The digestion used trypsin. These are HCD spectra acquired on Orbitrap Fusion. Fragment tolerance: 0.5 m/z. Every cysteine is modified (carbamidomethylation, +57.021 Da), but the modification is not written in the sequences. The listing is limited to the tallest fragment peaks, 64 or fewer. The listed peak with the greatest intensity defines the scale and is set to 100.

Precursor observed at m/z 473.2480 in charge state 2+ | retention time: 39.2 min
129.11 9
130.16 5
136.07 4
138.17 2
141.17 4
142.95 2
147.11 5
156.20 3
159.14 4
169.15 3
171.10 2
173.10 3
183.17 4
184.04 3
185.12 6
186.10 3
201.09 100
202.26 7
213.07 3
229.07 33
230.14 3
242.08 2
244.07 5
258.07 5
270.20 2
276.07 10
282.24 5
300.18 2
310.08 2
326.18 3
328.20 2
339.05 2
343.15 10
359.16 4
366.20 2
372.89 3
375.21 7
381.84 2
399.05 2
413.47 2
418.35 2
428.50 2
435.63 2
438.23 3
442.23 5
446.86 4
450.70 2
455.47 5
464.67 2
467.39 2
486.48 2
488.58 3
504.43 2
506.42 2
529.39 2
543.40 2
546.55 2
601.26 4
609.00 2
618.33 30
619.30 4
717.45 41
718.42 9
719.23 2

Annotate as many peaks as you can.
[(147.11, "y1 +K"), (276.07, "y2 +E"), (375.21, "y3 +V"), (618.33, "y5 +NE"), (717.45, "y6 +V"), (229.07, "b2 +DL"), (328.20, "b3 +V"), (442.23, "b4 +N"), (129.11, "y1-H2O"), (601.26, "y5-NH3"), (201.09, "a2"), (619.30, "y5+i"), (718.42, "y6+i")]

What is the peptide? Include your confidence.
1) DLVNEVEK	almost certain

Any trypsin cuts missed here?
None were missed.

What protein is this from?
Response regulator (BK022_11570, A0A1S1P663), residues 107 to 114.